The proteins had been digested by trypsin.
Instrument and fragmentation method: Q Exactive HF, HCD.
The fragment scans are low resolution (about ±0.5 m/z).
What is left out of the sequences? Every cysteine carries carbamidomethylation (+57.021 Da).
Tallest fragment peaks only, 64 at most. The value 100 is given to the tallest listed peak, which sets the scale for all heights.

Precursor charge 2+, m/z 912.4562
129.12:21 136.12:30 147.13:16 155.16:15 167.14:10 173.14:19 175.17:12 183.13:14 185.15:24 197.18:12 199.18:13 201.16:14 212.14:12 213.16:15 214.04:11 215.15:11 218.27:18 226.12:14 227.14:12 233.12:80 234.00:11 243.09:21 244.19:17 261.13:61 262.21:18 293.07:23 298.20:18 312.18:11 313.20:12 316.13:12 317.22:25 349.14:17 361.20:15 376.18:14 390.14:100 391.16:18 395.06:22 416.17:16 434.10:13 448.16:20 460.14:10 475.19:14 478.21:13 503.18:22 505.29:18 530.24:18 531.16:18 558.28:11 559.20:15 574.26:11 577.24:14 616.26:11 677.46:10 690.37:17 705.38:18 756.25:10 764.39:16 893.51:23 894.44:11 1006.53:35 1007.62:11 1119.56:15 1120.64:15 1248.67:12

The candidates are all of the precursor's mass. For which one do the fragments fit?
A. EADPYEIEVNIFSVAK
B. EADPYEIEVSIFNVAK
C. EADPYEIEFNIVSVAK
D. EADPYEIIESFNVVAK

Option D, EADPYEIIESFNVVAK. Matched b and y ions by option: 9 for A, 9 for B, 11 for C and 14 for D.

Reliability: 0.99
Identified fragments:
1006.53,y9
136.12,Y immonium
317.22,y3
893.51,y8
395.06,b4-H2O
129.12,y1-H2O
173.14,a2
705.38,b6
218.27,y2
298.20,b3-H2O
530.24,y5
764.39,y7
416.17,y4
147.13,y1
1119.56,y10
183.13,b2-H2O
201.16,b2
1248.67,y11
316.13,b3
894.44,y8+i
558.28,b5-H2O
1007.62,y9+i
677.46,y6